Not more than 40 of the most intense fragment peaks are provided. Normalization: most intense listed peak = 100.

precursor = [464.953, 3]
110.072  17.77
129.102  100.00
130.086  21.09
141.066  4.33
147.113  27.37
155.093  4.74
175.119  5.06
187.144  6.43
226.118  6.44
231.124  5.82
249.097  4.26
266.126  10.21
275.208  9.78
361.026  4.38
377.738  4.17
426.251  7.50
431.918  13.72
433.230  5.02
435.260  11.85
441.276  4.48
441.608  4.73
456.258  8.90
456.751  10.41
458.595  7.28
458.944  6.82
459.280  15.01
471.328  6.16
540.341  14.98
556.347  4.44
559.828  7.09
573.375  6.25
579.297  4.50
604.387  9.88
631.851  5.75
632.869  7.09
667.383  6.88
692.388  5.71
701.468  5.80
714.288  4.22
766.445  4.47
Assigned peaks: 147.113 y1 +K | 275.208 y2 +K | 573.375 y5 +QAV | 701.468 y6 +K | 540.341 y9++ +HQI | 604.387 y10++ +K | 441.276 y11+++ +N | 579.297 b5 | 692.388 b6 +I | 559.828 b10++ | 129.102 y1-H2O | 130.086 y1-NH3 | 556.347 y5-NH3 | 433.230 b4-H2O | 458.944 p-H2O+++ | 459.280 p-NH3+++ | 110.072 imm(H) | 441.608 y11+++ M+1
Candidate: ANKHQIKQAVKK
Estimated confidence: 99%
Modifications: none | Calculated monoisotopic mass: 1391.8361 Da | Share of listed intensity explained: 64% | Taxon: Homo sapiens | Order not shown by the fragments: H4-Q5, Q8-V10

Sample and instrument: Taxonomy: Homo sapiens. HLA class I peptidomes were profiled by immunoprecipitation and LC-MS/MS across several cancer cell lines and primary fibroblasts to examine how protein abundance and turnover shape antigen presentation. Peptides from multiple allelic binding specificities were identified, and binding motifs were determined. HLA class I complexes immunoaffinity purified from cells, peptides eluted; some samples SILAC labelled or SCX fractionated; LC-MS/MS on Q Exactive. Sample conditions: strain: HCC1937; material: cells; extract: HLA class I bound peptides (immunoprecipitation); method: Q Exactive. The data were collected using HCD fragmentation.